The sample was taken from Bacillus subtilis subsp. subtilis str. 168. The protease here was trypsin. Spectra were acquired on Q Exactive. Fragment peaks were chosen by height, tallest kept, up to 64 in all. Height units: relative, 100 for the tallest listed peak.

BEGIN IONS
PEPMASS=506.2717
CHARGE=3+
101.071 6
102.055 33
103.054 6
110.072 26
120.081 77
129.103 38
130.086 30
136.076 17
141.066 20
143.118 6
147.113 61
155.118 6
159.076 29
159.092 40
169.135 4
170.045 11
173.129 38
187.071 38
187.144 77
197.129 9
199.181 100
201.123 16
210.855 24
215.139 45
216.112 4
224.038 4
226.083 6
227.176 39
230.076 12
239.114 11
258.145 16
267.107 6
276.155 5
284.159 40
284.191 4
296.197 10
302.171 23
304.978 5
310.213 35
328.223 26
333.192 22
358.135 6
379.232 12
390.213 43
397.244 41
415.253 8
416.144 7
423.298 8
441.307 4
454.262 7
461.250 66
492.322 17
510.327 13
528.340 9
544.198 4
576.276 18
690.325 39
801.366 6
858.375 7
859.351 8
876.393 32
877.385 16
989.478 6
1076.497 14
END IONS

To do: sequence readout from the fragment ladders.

The precursor, m/z 506.2717 with charge state 3+, has neutral mass 1515.793 Da.

The y series goes from the C-terminus, and its starting value is water plus a proton (19.018):
y1 147.113: +128.095 = K
y2 333.192: +186.079 = W
y3 390.213: +57.021 = G
y4 461.250: +71.037 = A
y5 576.276: +115.026 = D
y6 690.325: +114.049 = N
y(n) 876.393: +186.068 = a gap, perhaps W, or A + D, or E + G
y(n) 989.478: +113.085 = L/I
y(n) 1076.497: +87.019 = S
Last y ion to whole peptide (MH+): 440.30 = an unassigned stretch

Series: b; read from: N-terminus; start: a proton (1.007):
b2 227.176: +226.169 = maybe L/I + L/I
b3 328.223: +101.047 = T
b4 441.307: +113.084 = L/I
b5 528.340: +87.033 = S

Partial sequence: [226.169]TLSL[186.068]NDAGWK. I and L are not distinguished.

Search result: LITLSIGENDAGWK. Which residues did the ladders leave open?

226.169 Da is LI, whose residues add up to 226.168.
186.068 Da is GE, whose residues add up to 186.064.
The peptide's calculated mass is 1515.793 Da.

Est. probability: 99%
Annotated peaks: 102.055 imm. E, 129.103 y1-H2O, 130.086 y1-NH3, 147.113 y1, 159.076 GE-CO internal, 159.092 imm. W, 173.129 LS-CO internal, 187.071 GE internal, 187.144 IT-CO internal, 197.129 IT-H2O internal, 199.181 a2, 201.123 LS internal, 215.139 IT internal, 227.176 b2, 230.076 ND internal, 258.145 SIG internal, 284.159 TLS-H2O internal, 302.171 TLS internal, 310.213 b3-H2O, 328.223 b3, 333.192 y2, 358.135 NDAG internal, 390.213 y3, 415.253 ITLS internal, 416.144 GEND internal, 423.298 b4-H2O, 441.307 b4, 461.250 y4, 510.327 b5-H2O, 528.340 b5, 576.276 y5, 690.325 y6, 858.375 y8-H2O, 859.351 y8-NH3, 876.393 y8, 989.478 y9, 1076.497 y10